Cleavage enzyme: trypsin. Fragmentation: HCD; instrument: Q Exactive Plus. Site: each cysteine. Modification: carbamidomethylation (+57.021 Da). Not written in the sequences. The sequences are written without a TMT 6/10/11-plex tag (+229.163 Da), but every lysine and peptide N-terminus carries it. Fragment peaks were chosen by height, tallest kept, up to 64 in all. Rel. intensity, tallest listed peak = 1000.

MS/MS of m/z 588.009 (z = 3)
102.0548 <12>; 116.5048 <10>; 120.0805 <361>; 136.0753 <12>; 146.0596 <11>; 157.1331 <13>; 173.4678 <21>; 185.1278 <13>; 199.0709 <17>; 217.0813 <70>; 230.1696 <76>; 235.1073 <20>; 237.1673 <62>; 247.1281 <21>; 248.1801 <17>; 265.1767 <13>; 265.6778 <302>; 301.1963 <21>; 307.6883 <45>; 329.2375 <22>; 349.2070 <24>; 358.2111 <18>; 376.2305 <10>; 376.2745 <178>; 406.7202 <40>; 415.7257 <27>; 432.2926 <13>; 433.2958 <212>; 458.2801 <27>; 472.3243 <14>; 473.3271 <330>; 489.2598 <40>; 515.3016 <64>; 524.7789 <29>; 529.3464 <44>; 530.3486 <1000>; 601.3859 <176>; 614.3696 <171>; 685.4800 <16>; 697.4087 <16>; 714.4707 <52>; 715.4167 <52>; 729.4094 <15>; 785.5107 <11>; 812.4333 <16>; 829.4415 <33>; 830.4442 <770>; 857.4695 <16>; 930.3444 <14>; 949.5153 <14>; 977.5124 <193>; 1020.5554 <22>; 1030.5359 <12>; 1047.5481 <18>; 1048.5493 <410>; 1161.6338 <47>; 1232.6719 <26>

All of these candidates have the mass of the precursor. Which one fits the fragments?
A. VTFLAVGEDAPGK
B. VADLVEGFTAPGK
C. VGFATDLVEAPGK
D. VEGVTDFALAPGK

Answer: D
Counting the matched b and y ions gives 9 for A, 10 for B, 9 for C and 18 for D.

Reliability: 99%
Interpreted peaks: y1 = 376.27; y2 = 433.30; y3 = 530.35; y3(2+) = 265.68; y4 = 601.39; y4(2+) = 301.20; y5 = 714.47; y6 = 785.51; b1 = 329.24; b2 = 458.28; b3 = 515.30; b4 = 614.37; b5 = 715.42; b6 = 830.44; b7 = 977.51; b8 = 1048.55; b9 = 1161.63; b10 = 1232.67; b5-18 = 697.41; b6-18 = 812.43; b8-18 = 1030.54; a7 = 949.52; a8 = 1020.56; int. AL-28 = 157.13; int. AL = 185.13; int. TD-18 = 199.07; int. TD = 217.08; immonium E = 102.05; immonium F = 120.08; cleaved tag = 230.17